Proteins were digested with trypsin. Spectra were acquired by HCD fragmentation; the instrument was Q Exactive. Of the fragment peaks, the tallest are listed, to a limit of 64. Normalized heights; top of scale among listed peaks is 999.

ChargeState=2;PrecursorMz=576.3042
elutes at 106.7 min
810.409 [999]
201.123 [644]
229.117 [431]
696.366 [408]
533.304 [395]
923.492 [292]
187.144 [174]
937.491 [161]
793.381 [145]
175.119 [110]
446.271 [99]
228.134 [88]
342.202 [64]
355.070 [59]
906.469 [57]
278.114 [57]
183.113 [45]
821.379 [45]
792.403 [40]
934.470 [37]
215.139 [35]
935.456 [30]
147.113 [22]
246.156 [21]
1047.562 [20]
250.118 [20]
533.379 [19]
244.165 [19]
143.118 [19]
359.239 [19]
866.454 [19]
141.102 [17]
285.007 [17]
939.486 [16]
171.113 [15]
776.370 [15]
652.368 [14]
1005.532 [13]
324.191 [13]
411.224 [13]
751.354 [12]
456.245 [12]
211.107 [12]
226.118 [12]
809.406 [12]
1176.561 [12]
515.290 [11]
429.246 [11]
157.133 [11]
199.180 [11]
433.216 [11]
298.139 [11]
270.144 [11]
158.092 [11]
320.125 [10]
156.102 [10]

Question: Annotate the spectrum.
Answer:
158.09 → y1-NH3
175.12 → y1
201.12 → a2
211.11 → b2-H2O
228.13 → int. IN
229.12 → b2
246.16 → y2
250.12 → int. NY-CO
278.11 → int. NY
324.19 → b3-H2O
342.20 → b3
359.24 → y3
429.25 → y4-NH3
446.27 → y4
456.25 → b4
515.29 → y5-H2O
533.30 → y5
696.37 → y6
792.40 → y7-H2O
810.41 → y7
923.49 → y8

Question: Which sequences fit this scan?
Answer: DLINYSSLAR
Assignment confidence: 99%

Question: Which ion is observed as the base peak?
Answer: m/z 810.409 = y7; the last 7 residues (NYSSLAR), charge 1+.

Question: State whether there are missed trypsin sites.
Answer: Missed cleavages: none.

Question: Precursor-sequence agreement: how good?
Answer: Calc. m/z 576.3064, error -3.8 ppm.

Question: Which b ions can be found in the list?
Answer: b2, b3 and b4.